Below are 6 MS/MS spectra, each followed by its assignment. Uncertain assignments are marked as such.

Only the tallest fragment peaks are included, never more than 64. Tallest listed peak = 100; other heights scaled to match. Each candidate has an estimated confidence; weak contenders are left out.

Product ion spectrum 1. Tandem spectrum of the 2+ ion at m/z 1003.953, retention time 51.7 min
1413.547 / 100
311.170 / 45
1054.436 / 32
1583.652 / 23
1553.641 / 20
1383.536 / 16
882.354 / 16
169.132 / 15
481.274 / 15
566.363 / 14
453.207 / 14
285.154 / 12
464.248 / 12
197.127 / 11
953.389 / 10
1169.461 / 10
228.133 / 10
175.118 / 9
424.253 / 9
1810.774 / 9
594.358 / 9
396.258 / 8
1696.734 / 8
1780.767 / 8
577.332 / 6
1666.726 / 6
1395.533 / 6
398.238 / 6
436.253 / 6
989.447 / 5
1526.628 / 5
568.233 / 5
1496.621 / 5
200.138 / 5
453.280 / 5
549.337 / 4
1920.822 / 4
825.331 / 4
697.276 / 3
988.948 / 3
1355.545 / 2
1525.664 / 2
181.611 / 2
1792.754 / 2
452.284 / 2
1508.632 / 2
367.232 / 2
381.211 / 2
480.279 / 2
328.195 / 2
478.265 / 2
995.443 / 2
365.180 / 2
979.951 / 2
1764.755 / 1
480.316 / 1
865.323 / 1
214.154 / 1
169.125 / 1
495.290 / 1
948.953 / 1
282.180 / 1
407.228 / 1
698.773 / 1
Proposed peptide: unassigned
Precursor neutral mass: 2005.891 Da

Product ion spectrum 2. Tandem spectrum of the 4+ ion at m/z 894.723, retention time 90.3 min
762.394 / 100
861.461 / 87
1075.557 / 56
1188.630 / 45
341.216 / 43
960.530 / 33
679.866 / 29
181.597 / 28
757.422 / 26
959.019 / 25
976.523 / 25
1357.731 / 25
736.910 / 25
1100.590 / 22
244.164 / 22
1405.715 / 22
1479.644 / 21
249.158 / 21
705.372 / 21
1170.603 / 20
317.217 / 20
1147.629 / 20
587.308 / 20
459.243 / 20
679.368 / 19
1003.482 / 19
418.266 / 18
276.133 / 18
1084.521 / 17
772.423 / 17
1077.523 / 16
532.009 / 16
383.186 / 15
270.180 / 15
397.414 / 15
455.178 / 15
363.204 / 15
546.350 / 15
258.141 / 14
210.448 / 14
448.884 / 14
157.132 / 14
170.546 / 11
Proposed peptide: ALPVLDKYAESIGLAFQVQDDILDVVGDTATLGK via the M+1 peak
ID confidence: 90%
Close rivals: none
Theoretical neutral mass: 3573.8818 Da
Bonds covered: 10 of 33
Precursor neutral mass: 3574.863 Da (M+1 peak)
Order taken from the database: A1-E10, S11-G13, L14-I22, D28-A30, L32-K34
Peak assignments:
762.394 / 100 y8
861.461 / 87 y9
1075.557 / 56 y11
1188.630 / 45 y12
341.216 / 43 unassigned
960.530 / 33 y10
679.866 / 29 b13^2 iso1
181.597 / 28 unassigned
757.422 / 26 unassigned
959.019 / 25 unassigned
976.523 / 25 unassigned
1357.731 / 25 b13
736.910 / 25 unassigned
1100.590 / 22 b10
244.164 / 22 unassigned
1405.715 / 22 unassigned
1479.644 / 21 unassigned
249.158 / 21 unassigned
705.372 / 21 y7
1170.603 / 20 b11-17
317.217 / 20 y3
1147.629 / 20 unassigned
587.308 / 20 unassigned
459.243 / 20 unassigned
679.368 / 19 b13^2
1003.482 / 19 unassigned
418.266 / 18 y4
276.133 / 18 internal FQ
1084.521 / 17 unassigned
772.423 / 17 unassigned
1077.523 / 16 unassigned
532.009 / 16 unassigned
383.186 / 15 unassigned
270.180 / 15 unassigned
397.414 / 15 unassigned
455.178 / 15 unassigned
363.204 / 15 unassigned
546.350 / 15 unassigned
258.141 / 14 internal SIG
210.448 / 14 unassigned
448.884 / 14 unassigned
157.132 / 14 a2
170.546 / 11 unassigned

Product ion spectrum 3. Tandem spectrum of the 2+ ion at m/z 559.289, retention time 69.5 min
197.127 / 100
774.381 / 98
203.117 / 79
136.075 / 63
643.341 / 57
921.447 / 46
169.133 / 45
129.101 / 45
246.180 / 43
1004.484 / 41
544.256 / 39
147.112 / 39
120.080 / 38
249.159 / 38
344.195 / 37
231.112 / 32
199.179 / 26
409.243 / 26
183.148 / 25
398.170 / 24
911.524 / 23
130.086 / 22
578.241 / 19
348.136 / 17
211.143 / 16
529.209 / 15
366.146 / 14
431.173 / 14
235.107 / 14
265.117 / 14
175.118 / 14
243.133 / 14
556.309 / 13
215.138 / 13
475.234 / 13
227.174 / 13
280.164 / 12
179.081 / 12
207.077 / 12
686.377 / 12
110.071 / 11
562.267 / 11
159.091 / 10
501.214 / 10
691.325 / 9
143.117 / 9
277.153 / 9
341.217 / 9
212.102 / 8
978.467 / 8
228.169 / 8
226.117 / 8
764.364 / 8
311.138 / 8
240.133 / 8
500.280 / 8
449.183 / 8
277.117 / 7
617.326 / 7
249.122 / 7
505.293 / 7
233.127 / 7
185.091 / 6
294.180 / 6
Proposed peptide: [Delta:H(2)C(2)]-LGFMSFYVK
ID confidence: 90%
Close rivals: none
Theoretical neutral mass: 1116.5678 Da
Bonds covered: 8 of 8
Precursor neutral mass: 1116.563 Da
Order taken from the database: none
Peak assignments:
197.127 / 100 b2
774.381 / 98 y6
203.117 / 79 unassigned
136.075 / 63 immonium Y
643.341 / 57 y5
921.447 / 46 y7
169.133 / 45 a2
129.101 / 45 y1-18
246.180 / 43 y2
1004.484 / 41 unassigned
544.256 / 39 b5-18
147.112 / 39 y1
120.080 / 38 immonium F
249.159 / 38 unassigned
344.195 / 37 b3
231.112 / 32 unassigned
199.179 / 26 unassigned
409.243 / 26 y3
183.148 / 25 unassigned
398.170 / 24 internal SFY
911.524 / 23 unassigned
130.086 / 22 y1-17
578.241 / 19 unassigned
348.136 / 17 internal FMS-18
211.143 / 16 unassigned
529.209 / 15 internal MSFY
366.146 / 14 internal FMS
431.173 / 14 unassigned
235.107 / 14 internal SF
265.117 / 14 unassigned
175.118 / 14 unassigned
243.133 / 14 unassigned
556.309 / 13 y4
215.138 / 13 unassigned
475.234 / 13 b4
227.174 / 13 unassigned
280.164 / 12 unassigned
179.081 / 12 unassigned
207.077 / 12 unassigned
686.377 / 12 unassigned
110.071 / 11 unassigned
562.267 / 11 b5
159.091 / 10 unassigned
501.214 / 10 unassigned
691.325 / 9 b6-18
143.117 / 9 unassigned
277.153 / 9 unassigned
341.217 / 9 unassigned
212.102 / 8 unassigned
978.467 / 8 y8
228.169 / 8 y2-18
226.117 / 8 unassigned
764.364 / 8 unassigned
311.138 / 8 internal FY
240.133 / 8 unassigned
500.280 / 8 unassigned
449.183 / 8 unassigned
277.117 / 7 unassigned
617.326 / 7 unassigned
249.122 / 7 unassigned
505.293 / 7 unassigned
233.127 / 7 unassigned
185.091 / 6 unassigned
294.180 / 6 unassigned

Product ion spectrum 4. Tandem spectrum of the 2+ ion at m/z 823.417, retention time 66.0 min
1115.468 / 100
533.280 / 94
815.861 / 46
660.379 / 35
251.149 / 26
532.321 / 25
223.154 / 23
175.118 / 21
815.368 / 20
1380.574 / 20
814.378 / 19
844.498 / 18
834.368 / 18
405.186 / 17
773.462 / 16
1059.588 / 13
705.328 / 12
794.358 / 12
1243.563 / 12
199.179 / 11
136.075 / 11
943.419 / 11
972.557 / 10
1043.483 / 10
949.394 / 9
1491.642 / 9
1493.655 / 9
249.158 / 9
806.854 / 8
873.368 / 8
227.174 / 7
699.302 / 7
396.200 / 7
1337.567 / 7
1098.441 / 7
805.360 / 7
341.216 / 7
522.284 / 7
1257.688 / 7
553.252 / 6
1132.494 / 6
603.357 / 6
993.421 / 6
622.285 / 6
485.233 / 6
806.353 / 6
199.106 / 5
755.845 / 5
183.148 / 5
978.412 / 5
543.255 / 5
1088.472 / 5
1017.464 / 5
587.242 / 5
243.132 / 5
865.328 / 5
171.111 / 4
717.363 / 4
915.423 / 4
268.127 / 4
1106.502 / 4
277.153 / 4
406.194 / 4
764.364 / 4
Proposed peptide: [Glu->pyro-Glu]-ENYPTSQAIGAPLFR
ID confidence: 70%
Close rivals: none
Precursor neutral mass: 1644.819 Da
Peak assignments:
1115.468 / 100 unassigned
533.280 / 94 unassigned
815.861 / 46 unassigned
660.379 / 35 y6
251.149 / 26 unassigned
532.321 / 25 y4
223.154 / 23 unassigned
175.118 / 21 y1
815.368 / 20 unassigned
1380.574 / 20 unassigned
814.378 / 19 unassigned
844.498 / 18 y8
834.368 / 18 unassigned
405.186 / 17 unassigned
773.462 / 16 y7
1059.588 / 13 y10
705.328 / 12 unassigned
794.358 / 12 unassigned
1243.563 / 12 unassigned
199.179 / 11 unassigned
136.075 / 11 immonium Y
943.419 / 11 unassigned
972.557 / 10 y9
1043.483 / 10 b10
949.394 / 9 unassigned
1491.642 / 9 unassigned
1493.655 / 9 unassigned
249.158 / 9 unassigned
806.854 / 8 unassigned
873.368 / 8 b8
227.174 / 7 unassigned
699.302 / 7 unassigned
396.200 / 7 unassigned
1337.567 / 7 unassigned
1098.441 / 7 unassigned
805.360 / 7 unassigned
341.216 / 7 unassigned
522.284 / 7 unassigned
1257.688 / 7 y12
553.252 / 6 unassigned
1132.494 / 6 unassigned
603.357 / 6 y5
993.421 / 6 unassigned
622.285 / 6 unassigned
485.233 / 6 internal PTSQA
806.353 / 6 unassigned
199.106 / 5 unassigned
755.845 / 5 unassigned
183.148 / 5 unassigned
978.412 / 5 unassigned
543.255 / 5 unassigned
1088.472 / 5 unassigned
1017.464 / 5 unassigned
587.242 / 5 b5
243.132 / 5 unassigned
865.328 / 5 unassigned
171.111 / 4 unassigned
717.363 / 4 unassigned
915.423 / 4 unassigned
268.127 / 4 unassigned
1106.502 / 4 unassigned
277.153 / 4 unassigned
406.194 / 4 unassigned
764.364 / 4 unassigned

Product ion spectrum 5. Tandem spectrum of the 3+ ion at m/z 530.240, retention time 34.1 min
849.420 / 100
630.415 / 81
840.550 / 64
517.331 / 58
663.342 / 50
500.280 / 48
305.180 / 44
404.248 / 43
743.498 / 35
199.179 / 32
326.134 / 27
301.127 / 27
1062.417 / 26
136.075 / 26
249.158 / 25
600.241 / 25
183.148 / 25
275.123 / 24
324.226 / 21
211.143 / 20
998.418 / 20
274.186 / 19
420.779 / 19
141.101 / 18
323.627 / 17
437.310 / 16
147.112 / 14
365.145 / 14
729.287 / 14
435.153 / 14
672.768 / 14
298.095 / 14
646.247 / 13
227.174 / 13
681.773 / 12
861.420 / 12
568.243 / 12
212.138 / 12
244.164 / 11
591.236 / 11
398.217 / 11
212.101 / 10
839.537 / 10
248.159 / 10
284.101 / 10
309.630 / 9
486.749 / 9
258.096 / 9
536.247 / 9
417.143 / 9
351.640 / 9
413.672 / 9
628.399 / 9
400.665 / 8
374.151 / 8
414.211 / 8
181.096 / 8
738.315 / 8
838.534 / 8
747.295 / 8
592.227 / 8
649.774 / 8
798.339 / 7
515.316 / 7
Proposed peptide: IIYHTM[Dioxidation]FDNM[Oxidation]QK
ID confidence: 75%
Close rivals: none
Precursor neutral mass: 1587.698 Da
Peak assignments:
849.420 / 100 unassigned
630.415 / 81 unassigned
840.550 / 64 unassigned
517.331 / 58 unassigned
663.342 / 50 unassigned
500.280 / 48 unassigned
305.180 / 44 unassigned
404.248 / 43 unassigned
743.498 / 35 unassigned
199.179 / 32 a2
326.134 / 27 unassigned
301.127 / 27 unassigned
1062.417 / 26 y8
136.075 / 26 immonium Y
249.158 / 25 unassigned
600.241 / 25 y9^2
183.148 / 25 unassigned
275.123 / 24 unassigned
324.226 / 21 unassigned
211.143 / 20 unassigned
998.418 / 20 y8-64
274.186 / 19 unassigned
420.779 / 19 unassigned
141.101 / 18 unassigned
323.627 / 17 unassigned
437.310 / 16 unassigned
147.112 / 14 y1
365.145 / 14 unassigned
729.287 / 14 unassigned
435.153 / 14 unassigned
672.768 / 14 y10-18^2
298.095 / 14 unassigned
646.247 / 13 unassigned
227.174 / 13 b2
681.773 / 12 y10^2
861.420 / 12 unassigned
568.243 / 12 y9-64^2
212.138 / 12 unassigned
244.164 / 11 unassigned
591.236 / 11 y9-18^2
398.217 / 11 unassigned
212.101 / 10 unassigned
839.537 / 10 unassigned
248.159 / 10 unassigned
284.101 / 10 unassigned
309.630 / 9 unassigned
486.749 / 9 unassigned
258.096 / 9 unassigned
536.247 / 9 y4
417.143 / 9 unassigned
351.640 / 9 unassigned
413.672 / 9 unassigned
628.399 / 9 unassigned
400.665 / 8 unassigned
374.151 / 8 unassigned
414.211 / 8 unassigned
181.096 / 8 unassigned
738.315 / 8 y11^2
838.534 / 8 unassigned
747.295 / 8 unassigned
592.227 / 8 unassigned
649.774 / 8 y10-64^2
798.339 / 7 y6
515.316 / 7 unassigned

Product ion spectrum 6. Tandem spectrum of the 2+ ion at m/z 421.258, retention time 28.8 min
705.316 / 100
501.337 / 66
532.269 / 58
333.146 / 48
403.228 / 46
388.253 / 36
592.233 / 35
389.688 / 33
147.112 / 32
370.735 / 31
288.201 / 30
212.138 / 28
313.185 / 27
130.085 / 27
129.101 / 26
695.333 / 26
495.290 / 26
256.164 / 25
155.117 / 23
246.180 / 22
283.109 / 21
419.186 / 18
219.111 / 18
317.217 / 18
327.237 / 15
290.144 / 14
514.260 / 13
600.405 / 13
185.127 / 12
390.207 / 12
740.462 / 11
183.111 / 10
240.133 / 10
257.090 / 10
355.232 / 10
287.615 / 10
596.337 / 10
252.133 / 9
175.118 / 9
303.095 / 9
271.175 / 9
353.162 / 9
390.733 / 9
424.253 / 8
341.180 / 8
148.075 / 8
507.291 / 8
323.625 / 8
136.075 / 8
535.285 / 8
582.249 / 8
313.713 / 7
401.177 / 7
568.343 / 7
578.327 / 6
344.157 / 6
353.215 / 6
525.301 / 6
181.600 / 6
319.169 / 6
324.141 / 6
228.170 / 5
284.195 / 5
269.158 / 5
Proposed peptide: TGT[Dehydrated]VLAAVK
ID confidence: 60%
Close rivals: T[Dehydrated]GTVLAAVK (30%)
These differ only in where the modification sits.
Precursor neutral mass: 840.501 Da
Peak assignments for the first candidate:
705.316 / 100 unassigned
501.337 / 66 y5
532.269 / 58 unassigned
333.146 / 48 unassigned
403.228 / 46 unassigned
388.253 / 36 y4
592.233 / 35 unassigned
389.688 / 33 unassigned
147.112 / 32 y1
370.735 / 31 y8^2
288.201 / 30 unassigned
212.138 / 28 unassigned
313.185 / 27 a4
130.085 / 27 y1-17
129.101 / 26 y1-18
695.333 / 26 unassigned
495.290 / 26 unassigned
256.164 / 25 internal LAA
155.117 / 23 unassigned
246.180 / 22 y2
283.109 / 21 unassigned
419.186 / 18 unassigned
219.111 / 18 unassigned
317.217 / 18 y3
327.237 / 15 unassigned
290.144 / 14 unassigned
514.260 / 13 unassigned
600.405 / 13 y6
185.127 / 12 unassigned
390.207 / 12 unassigned
740.462 / 11 y8
183.111 / 10 unassigned
240.133 / 10 internal GT[Dehydrated]V
257.090 / 10 unassigned
355.232 / 10 internal VLAA
287.615 / 10 unassigned
596.337 / 10 b7
252.133 / 9 unassigned
175.118 / 9 unassigned
303.095 / 9 unassigned
271.175 / 9 unassigned
353.162 / 9 unassigned
390.733 / 9 unassigned
424.253 / 8 unassigned
341.180 / 8 b4
148.075 / 8 unassigned
507.291 / 8 b6-18
323.625 / 8 unassigned
136.075 / 8 unassigned
535.285 / 8 unassigned
582.249 / 8 unassigned
313.713 / 7 unassigned
401.177 / 7 unassigned
568.343 / 7 a7
578.327 / 6 b7-18
344.157 / 6 unassigned
353.215 / 6 internal GT[Dehydrated]VL
525.301 / 6 b6
181.600 / 6 unassigned
319.169 / 6 unassigned
324.141 / 6 unassigned
228.170 / 5 y2-18
284.195 / 5 internal VLA
269.158 / 5 unassigned

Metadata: Digest: trypsin. The instrument in this experiment was Orbitrap Fusion Lumos; ions were fragmented by HCD.